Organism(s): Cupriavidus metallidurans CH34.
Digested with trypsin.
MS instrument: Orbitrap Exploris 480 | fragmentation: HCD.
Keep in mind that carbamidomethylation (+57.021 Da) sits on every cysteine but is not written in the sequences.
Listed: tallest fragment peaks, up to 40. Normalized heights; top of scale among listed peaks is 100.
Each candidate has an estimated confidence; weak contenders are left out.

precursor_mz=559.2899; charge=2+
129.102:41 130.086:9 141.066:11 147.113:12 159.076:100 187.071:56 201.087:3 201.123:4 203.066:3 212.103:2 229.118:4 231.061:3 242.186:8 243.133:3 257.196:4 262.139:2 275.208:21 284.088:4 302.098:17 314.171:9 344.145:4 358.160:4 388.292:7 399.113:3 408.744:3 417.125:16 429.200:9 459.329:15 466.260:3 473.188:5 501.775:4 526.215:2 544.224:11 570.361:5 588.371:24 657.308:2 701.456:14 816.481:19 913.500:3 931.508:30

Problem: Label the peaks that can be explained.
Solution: 147.113 is y(1) +K | 275.208 is y(2) +K | 388.292 is y(3) +L | 459.329 is y(4) +A | 588.371 is y(5) +E | 701.456 is y(6) +I | 816.481 is y(7) +D | 408.744 is y(7)^2 | 931.508 is y(8) +N(deam) | 466.260 is y(8)^2 | 501.775 is y(9)^2 +A | 187.071 is b(2) +DA | 302.098 is b(3) +N(deam) | 417.125 is b(4) +D | 129.102 is y(1)-18 | 130.086 is y(1)-17 | 257.196 is y(2)-18 | 570.361 is y(5)-18 | 913.500 is y(8)-18 | 284.088 is b(3)-18 | 399.113 is b(4)-18 | 159.076 is a(2) | 201.087 is int EA | 201.123 is int DI-28 | 203.066 is int N(deam)D-28 | 229.118 is int DI | 231.061 is int N(deam)D | 242.186 is int LK | 243.133 is int IE | 314.171 is int IEA | 344.145 is int N(deam)DI | 358.160 is int DIE | 429.200 is int DIEA | 473.188 is int N(deam)DIE

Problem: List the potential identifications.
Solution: {"DAN(deam)DIEALKK": "secure"}

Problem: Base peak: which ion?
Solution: The ion a(2) gives the peak at m/z 159.076; it corresponds to the first 2 residues (DA), charge 1+, minus CO.